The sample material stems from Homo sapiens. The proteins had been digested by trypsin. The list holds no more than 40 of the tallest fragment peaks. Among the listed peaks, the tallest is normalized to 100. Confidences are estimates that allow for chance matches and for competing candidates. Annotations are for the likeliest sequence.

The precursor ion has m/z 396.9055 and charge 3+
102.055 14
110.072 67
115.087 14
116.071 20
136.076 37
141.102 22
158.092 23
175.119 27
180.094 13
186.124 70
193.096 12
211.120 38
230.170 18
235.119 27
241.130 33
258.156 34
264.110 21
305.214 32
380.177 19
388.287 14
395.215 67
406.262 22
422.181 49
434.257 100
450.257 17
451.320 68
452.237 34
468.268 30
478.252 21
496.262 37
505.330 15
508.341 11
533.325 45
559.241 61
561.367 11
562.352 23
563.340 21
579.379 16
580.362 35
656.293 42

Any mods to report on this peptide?
Yes; a TMTpro tag on K7.

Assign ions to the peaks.
451.320 y1 +K(tmtpro), 580.362 y2 +E, 258.156 b2 +TR, 395.215 b3 +H, 496.262 b4 +T, 562.352 y2-H2O, 563.340 y2-NH3, 241.130 b2-NH3, 478.252 b4-H2O, 468.268 a4, 102.055 E immonium, 110.072 H immonium, 305.214 cleaved tag

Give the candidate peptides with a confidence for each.
TRHTLEK(tmtpro) - 99%

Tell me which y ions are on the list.
y1 and y2.

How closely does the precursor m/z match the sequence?
Theoretical m/z 396.9055; mass error 0.0 ppm.